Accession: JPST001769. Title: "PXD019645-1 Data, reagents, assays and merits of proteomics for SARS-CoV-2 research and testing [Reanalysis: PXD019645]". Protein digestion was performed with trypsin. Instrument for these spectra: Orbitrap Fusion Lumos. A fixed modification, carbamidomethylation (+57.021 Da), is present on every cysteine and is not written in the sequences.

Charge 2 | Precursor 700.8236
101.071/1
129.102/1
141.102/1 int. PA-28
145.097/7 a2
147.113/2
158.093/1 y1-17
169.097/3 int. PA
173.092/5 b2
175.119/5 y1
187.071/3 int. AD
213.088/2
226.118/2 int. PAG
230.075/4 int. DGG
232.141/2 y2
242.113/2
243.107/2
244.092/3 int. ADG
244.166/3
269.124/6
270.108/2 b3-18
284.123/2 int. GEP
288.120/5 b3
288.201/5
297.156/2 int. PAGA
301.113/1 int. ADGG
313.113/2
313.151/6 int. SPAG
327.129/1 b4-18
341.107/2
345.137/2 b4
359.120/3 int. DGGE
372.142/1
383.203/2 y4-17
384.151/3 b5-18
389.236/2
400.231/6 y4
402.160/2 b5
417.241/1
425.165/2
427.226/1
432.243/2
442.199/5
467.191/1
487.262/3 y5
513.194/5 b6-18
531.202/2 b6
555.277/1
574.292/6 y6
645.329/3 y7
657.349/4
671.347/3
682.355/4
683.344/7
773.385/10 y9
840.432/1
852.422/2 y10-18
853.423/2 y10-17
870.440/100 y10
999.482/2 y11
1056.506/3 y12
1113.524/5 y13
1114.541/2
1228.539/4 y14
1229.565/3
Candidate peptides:
- TADGGEPAGASSPAGR (confidence 0.99)
Mods: none
Formula: C55H89N19O24
Calculated monoisotopic mass: 1399.6328 Da
Explained intensity: 77%
Bonds covered: 12 of 15
Stretches of unproven order: T1-A2, A8-G9, P13-A14